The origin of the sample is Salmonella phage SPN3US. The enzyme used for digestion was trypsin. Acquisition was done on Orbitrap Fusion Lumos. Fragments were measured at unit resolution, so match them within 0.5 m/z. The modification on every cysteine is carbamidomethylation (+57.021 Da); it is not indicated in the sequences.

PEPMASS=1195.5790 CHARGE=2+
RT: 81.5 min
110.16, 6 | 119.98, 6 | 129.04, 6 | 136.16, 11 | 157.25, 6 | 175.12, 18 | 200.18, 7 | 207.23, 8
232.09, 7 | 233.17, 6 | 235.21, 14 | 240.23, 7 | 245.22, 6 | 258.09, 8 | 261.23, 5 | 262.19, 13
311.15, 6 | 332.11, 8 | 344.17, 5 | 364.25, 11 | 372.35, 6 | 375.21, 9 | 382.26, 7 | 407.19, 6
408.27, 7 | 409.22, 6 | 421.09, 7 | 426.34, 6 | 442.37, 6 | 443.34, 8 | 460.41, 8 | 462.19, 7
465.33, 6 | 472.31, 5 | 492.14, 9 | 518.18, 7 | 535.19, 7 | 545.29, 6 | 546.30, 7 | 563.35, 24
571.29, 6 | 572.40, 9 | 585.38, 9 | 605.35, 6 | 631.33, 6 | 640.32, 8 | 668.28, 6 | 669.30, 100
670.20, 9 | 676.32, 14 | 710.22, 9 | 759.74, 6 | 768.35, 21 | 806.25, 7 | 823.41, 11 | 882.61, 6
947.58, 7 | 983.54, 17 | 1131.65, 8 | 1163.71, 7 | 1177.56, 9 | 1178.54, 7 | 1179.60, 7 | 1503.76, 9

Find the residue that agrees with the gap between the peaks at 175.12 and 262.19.
Subtraction gives 87.07, which matches the residue mass of serine (S) (87.03).

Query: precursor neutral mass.
2389.143 Da [(m/z − 1.00728) × 2].

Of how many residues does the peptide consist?
Peptide length = 20 residues.

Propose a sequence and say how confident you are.
  AYEQAIM(+15.99)PVQM(+15.99)ISQVPYFSR - high, 99%

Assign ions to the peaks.
* 119.98 = immonium F
* 136.16 = immonium Y
* 157.25 = y(1)-H2O
* 175.12 = y(1)
* 207.23 = a(2)
* 235.21 = b(2)
* 245.22 = y(2)-NH3
* 262.19 = y(2)
* 364.25 = b(3)
* 492.14 = b(4)
* 535.19 = a(5)
* 545.29 = b(5)-H2O
* 546.30 = b(5)-NH3
* 563.35 = b(5)
* 572.40 = y(4)
* 669.30 = y(5)
* 670.20 = y(5) M+1
* 676.32 = b(6)
* 768.35 = y(6)
* 806.25 = b(7)-NH3
* 823.41 = b(7)
* 983.54 = y(8)

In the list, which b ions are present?
b2, b3, b4, b5, b6 and b7.

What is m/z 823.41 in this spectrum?
The m/z 823.41 peak is b(7), meaning the first 7 residues (AYEQAIM), charge 1+.

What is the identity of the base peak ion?
Peak at m/z 669.30, assigned y(5): the last 5 residues (PYFSR), charge 1+.